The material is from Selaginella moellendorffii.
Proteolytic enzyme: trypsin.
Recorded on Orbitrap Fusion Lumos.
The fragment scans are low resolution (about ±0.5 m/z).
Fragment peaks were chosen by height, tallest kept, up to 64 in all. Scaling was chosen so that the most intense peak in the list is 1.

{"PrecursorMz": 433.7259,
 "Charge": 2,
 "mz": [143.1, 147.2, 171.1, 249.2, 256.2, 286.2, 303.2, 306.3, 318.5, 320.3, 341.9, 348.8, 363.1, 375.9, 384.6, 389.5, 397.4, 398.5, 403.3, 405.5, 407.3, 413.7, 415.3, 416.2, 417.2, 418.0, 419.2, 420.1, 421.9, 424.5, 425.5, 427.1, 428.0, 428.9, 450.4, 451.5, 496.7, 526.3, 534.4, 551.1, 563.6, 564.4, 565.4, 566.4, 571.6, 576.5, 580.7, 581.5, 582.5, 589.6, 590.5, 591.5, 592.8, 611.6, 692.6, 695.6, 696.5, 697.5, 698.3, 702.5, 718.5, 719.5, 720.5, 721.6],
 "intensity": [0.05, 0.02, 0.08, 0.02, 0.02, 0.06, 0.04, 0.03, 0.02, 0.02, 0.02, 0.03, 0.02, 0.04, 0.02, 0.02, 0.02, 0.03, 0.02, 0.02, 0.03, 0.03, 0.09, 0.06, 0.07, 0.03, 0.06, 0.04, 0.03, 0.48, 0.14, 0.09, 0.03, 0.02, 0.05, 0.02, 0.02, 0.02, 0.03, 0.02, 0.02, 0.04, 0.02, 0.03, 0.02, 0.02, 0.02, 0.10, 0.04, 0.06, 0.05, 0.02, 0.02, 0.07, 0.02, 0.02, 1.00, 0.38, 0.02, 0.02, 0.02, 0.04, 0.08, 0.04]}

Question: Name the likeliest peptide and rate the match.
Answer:
  GLDMFGVK | 99%

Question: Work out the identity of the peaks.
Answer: 147.2 = y(1) | 171.1 = b(2) | 303.2 = y(3) | 417.2 = b(4) | 424.5 = precursor-H2O++ | 450.4 = y(4) | 451.5 = y(4) isotope | 581.5 = y(5) | 582.5 = y(5) isotope | 696.5 = y(6) | 697.5 = y(6) isotope | 720.5 = b(7) | 721.6 = b(7) isotope